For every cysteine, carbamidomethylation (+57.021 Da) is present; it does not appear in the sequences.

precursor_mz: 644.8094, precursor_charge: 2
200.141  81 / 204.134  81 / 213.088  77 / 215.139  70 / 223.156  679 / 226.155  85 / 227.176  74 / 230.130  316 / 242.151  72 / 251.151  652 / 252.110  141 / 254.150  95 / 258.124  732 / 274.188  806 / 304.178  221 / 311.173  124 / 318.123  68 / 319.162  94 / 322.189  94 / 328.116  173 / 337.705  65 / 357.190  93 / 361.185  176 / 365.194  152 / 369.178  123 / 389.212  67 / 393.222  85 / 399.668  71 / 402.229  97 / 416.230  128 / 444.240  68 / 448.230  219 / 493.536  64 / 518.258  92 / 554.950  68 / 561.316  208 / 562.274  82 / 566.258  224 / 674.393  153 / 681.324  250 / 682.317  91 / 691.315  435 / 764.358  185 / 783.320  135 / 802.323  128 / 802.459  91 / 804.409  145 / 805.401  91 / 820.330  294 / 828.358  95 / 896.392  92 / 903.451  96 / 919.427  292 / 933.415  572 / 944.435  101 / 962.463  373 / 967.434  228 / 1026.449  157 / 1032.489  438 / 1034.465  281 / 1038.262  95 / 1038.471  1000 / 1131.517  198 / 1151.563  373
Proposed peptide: HLAALCFDADR
Conf.: confident
Modified residues: only the fixed ones | Molecular formula: C55H85N17O17S | Calculated mass: 1287.6030 Da | Precursor error: +1.0 ppm | Source protein: Uncharacterized protein LOC113509838 (LOC113509838, A0A6J1W8G3) | Location: 136-146 | Organism: Galleria mellonella | Order not shown by the fragments: C6-D8, A9-R11
What each peak is:
223.156 a2
251.151 b2
304.178 b3-H2O
322.189 b3
361.185 y3
393.222 b4
783.320 y6
896.392 y7
967.434 y8
1038.471 y9
1151.563 y10

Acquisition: The sample is from Galleria mellonella. The study asks whether wax worm (Galleria mellonella larva) saliva and its enzymes oxidize and depolymerize polyethylene. Saliva proteins were profiled by shotgun proteomics, and fractions from size exclusion and ion exchange chromatography were analysed to narrow down candidate oxidases. Saliva diluted in Tris-Cl/NaCl/DTT/glycerol buffer; tryptic peptides separated on Easy-nLC 1000 with PepMap C18 (15 cm), 60 min gradient; Q Exactive HF, data-dependent top-15 HCD, positive mode; Sequest/Proteome Discoverer search. Sample details: material: saliva; time: larva; medium: beeswax. Enzymatic digestion was performed using trypsin. Instrument for these spectra: Q Exactive HF.